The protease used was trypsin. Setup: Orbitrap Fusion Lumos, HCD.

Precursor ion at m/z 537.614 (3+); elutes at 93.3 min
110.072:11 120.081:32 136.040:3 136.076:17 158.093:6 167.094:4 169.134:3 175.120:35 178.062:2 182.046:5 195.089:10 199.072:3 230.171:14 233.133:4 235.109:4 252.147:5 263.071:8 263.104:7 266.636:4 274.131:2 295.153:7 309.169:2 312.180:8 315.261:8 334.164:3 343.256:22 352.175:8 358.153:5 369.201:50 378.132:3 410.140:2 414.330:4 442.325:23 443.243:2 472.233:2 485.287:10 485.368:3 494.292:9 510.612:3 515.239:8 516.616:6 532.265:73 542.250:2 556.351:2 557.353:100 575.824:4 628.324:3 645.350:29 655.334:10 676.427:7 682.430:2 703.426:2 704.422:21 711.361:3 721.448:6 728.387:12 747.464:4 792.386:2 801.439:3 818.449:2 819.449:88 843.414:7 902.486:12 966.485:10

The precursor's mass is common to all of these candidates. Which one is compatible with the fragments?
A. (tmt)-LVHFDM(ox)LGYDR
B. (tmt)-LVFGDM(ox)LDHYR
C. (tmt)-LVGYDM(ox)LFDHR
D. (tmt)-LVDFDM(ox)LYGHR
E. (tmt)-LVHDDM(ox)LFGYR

Answer: D
Per candidate, the matched b and y ions number 3 for A, 4 for B, 4 for C, 13 for D and 3 for E.

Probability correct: 0.99
Peaks accounted for:
immonium H: 110.072
immonium F: 120.081
immonium Y: 136.076
y1-NH3: 158.093
internal GH-CO: 167.094
y1: 175.120
internal GH: 195.089
whole tag: 230.171
internal DF-CO: 235.109
internal DM(ox): 263.071
internal DF: 263.104
y4^2: 266.636
y2-NH3: 295.153
y2: 312.180
a1: 315.261
b1: 343.256
y3-NH3: 352.175
internal YGH: 358.153
y3: 369.201
internal DFD: 378.132
internal FDM(ox): 410.140
a2: 414.330
b2: 442.325
y4-NH3: 515.239
y4: 532.265
b3: 557.353
y5-NH3: 628.324
y5: 645.350
a4: 676.427
b4: 704.422
y6-CH4SO: 728.387
y6: 792.386
b5-H2O: 801.439
b5: 819.449
y7-CH4SO: 843.414
b6-CH4SO: 902.486
b6: 966.485